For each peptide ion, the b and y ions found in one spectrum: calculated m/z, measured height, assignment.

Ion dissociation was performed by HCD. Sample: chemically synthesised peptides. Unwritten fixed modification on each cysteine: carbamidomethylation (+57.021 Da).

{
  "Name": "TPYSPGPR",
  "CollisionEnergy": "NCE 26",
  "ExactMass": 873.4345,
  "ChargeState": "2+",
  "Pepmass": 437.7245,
  "mz": [199.108, 213.627, 329.193, 338.674, 362.171, 387.201, 426.246, 449.203, 513.278, 676.341, 773.394],
  "intensity": [17, 8, 2, 4, 7, 100, 44, 10, 37, 52, 9],
  "ann": ["b2", "y4++", "y3", "y6++", "b3", "y7++", "y4", "b4", "y5", "y6", "y7"]
}

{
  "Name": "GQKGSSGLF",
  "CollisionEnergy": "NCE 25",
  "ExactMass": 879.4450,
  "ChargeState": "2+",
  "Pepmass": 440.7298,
  "mz": [166.086, 186.087, 279.170, 314.182, 358.190, 423.224, 458.236, 545.268, 602.289, 695.372, 715.373],
  "intensity": [100, 5, 6, 1, 2, 2, 3, 3, 25, 14, 55],
  "ann": ["y1", "b2", "y2", "b3", "b8++", "y4", "b5", "b6", "b7", "y7", "b8"]
}

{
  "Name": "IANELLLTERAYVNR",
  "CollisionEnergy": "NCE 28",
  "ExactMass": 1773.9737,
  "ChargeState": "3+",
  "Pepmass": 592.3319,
  "mz": [175.119, 185.128, 299.171, 389.720, 428.214, 454.241, 504.765, 541.298, 561.307, 617.849, 674.391, 738.912, 743.917, 795.934, 831.452],
  "intensity": [2, 15, 4, 1, 5, 2, 8, 3, 19, 31, 36, 21, 1, 100, 76],
  "ann": ["y1", "b2", "b3", "y6++", "b4", "y7++", "y8++", "b5", "y9++", "y10++", "y11++", "y12++", "b13++", "y13++", "y14++"]
}

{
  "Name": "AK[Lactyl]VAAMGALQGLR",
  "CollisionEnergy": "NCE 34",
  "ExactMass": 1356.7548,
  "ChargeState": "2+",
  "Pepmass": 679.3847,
  "mz": [175.119, 272.160, 288.203, 345.224, 371.229, 442.266, 473.283, 513.303, 586.367, 644.344, 657.404, 714.426, 772.402, 845.466, 916.503, 987.540, 1086.609],
  "intensity": [13, 85, 2, 6, 29, 9, 5, 4, 6, 1, 7, 45, 1, 42, 47, 100, 86],
  "ann": ["y1", "b2", "y2", "y3", "b3", "b4", "y4", "b5", "y5", "b6", "y6", "y7", "b8", "y8", "y9", "y10", "y11"]
}

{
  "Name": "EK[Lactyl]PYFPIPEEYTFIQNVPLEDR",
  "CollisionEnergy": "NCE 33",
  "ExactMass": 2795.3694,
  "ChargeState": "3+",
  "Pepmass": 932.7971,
  "mz": [175.119, 290.146, 315.166, 330.166, 419.188, 629.325, 728.394, 812.404, 842.437, 970.495, 1083.579, 1230.648],
  "intensity": [100, 19, 12, 15, 8, 80, 11, 9, 37, 36, 27, 13],
  "ann": ["y1", "y2", "y5++", "b2", "y3", "y5", "y6", "y13++", "y7", "y8", "y9", "y10"]
}

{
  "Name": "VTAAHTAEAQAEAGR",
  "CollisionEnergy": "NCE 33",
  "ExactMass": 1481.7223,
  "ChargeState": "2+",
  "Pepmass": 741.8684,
  "mz": [175.119, 201.123, 272.160, 303.178, 343.198, 432.220, 503.257, 631.316, 702.353],
  "intensity": [100, 27, 20, 14, 27, 6, 10, 15, 29],
  "ann": ["y1", "b2", "b3", "y3", "b4", "y4", "y5", "y6", "y7"]
}

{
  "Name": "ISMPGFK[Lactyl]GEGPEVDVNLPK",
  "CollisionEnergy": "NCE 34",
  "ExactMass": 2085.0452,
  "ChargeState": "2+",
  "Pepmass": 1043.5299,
  "mz": [147.113, 201.123, 244.166, 332.164, 357.250, 471.293, 570.361, 633.307, 685.388, 784.456, 833.423, 877.952, 943.472, 1010.552, 1067.573, 1173.561, 1196.616, 1253.637, 1453.753, 1600.822, 1657.843, 1754.896],
  "intensity": [17, 13, 100, 2, 13, 22, 25, 4, 16, 8, 3, 36, 4, 16, 37, 4, 8, 90, 19, 3, 9, 7],
  "ann": ["y1", "b2", "y2", "b3", "y3", "y4", "y5", "b6", "y6", "y7", "b7", "y16++", "y17++", "y9", "y10", "b11", "y11", "y12", "y13", "y14", "y15", "y16"]
}

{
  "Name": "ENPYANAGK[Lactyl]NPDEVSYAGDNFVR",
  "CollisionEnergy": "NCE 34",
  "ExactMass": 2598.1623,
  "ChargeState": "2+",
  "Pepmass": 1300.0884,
  "mz": [175.119, 244.093, 535.299, 778.384, 941.448, 1028.480, 1127.548, 1256.591, 1468.670],
  "intensity": [46, 36, 44, 28, 24, 54, 26, 37, 100],
  "ann": ["y1", "b2", "y4", "y7", "y8", "y9", "y10", "y11", "y13"]
}